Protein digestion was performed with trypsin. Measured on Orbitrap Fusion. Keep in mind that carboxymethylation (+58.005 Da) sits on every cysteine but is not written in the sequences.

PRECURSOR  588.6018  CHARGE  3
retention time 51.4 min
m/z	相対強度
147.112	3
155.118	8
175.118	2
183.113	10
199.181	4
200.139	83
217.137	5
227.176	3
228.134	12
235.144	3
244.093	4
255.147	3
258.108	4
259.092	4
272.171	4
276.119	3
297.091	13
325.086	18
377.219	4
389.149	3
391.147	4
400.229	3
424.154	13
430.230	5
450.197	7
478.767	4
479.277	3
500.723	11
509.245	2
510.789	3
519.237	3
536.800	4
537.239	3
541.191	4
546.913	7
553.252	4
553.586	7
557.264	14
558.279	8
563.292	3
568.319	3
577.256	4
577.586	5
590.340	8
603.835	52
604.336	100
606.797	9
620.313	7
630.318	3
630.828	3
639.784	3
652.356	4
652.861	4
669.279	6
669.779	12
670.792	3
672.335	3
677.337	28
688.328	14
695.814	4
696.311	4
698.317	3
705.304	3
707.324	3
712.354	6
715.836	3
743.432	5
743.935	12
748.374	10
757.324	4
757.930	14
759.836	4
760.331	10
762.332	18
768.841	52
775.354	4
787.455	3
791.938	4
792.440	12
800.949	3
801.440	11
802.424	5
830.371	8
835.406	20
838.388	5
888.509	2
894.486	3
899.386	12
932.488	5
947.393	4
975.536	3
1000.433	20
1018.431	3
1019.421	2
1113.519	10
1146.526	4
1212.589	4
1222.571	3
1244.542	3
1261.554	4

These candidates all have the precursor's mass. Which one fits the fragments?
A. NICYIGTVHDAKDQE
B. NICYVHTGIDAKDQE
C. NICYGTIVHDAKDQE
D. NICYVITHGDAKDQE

D
b and y ion matches: 10 for A, 12 for B, 10 for C and 17 for D.

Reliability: almost certain, 99%
Annotated peaks: 200.14 -> a2 | 228.13 -> b2 | 244.09 -> internal GDA | 258.11 -> y2-H2O | 259.09 -> y2-NH3 | 276.12 -> y2 | 389.15 -> b3 | 391.15 -> y3 | 424.15 -> internal CYV | 450.20 -> y8^2 | 500.72 -> y9^2 | 519.24 -> y4 | 537.24 -> internal ICYV | 557.26 -> y10^2 | 606.80 -> y11^2 | 688.33 -> y12^2 | 705.30 -> y6 | 759.84 -> y13-H2O^2 | 760.33 -> y13-NH3^2 | 762.33 -> y7 | 768.84 -> y13^2 | 899.39 -> y8 | 1000.43 -> y9 | 1113.52 -> y10 | 1212.59 -> y11